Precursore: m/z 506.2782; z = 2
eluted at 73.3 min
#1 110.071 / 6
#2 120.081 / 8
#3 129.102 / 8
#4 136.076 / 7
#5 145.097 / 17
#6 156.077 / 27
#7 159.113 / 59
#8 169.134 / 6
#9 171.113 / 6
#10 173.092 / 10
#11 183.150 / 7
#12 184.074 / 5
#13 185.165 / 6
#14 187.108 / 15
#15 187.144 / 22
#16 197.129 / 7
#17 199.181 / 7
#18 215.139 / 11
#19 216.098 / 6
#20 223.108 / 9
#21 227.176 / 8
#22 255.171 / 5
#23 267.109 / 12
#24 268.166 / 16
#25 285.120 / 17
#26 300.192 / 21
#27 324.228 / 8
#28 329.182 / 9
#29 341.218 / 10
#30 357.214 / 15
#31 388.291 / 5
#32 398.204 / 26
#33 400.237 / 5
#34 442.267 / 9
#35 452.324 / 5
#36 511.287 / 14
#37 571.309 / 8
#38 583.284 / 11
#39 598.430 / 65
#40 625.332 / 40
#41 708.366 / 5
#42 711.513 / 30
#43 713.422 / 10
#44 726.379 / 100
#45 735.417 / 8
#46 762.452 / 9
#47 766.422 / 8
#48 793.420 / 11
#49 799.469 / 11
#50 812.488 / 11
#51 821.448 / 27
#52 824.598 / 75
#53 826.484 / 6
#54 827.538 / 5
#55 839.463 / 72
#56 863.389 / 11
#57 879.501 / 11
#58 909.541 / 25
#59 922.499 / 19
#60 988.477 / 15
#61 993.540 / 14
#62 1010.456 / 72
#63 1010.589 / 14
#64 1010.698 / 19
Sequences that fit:
- ATLTNILEH (99%)
Formula: C44H74N12O15; Error: +2.2 ppm; Matched intensity: 38%; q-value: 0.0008; Taxon: Homo sapiens; Order not fixed by the main ion series: A1-T2
Peak identities:
ion	m/z
y1	156.077
y2	285.120
y3	398.204
y4	511.287
y5	625.332
y6	726.379
y7	839.463
b2	173.092
y2-H2O	267.109
y6-H2O	708.366
y7-H2O	821.448
y8-H2O	922.499
b3-H2O	268.166
a2	145.097
internal-LTN	329.182
internal-NIL	341.218
internal-LTNI	442.267
immonium H	110.071

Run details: Organism of origin: Homo sapiens. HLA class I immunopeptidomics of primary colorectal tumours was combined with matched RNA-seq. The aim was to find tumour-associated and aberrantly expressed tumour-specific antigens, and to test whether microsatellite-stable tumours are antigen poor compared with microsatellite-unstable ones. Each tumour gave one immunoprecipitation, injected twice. Conditions of this sample: material: primary tumor tissue (colon); clinical group: colorectal adenocarcinoma; extract: HLA class I peptides (W6/32 immunoprecipitation). The peptides were not produced by a protease digestion step. Spectrometer: Orbitrap Ascend.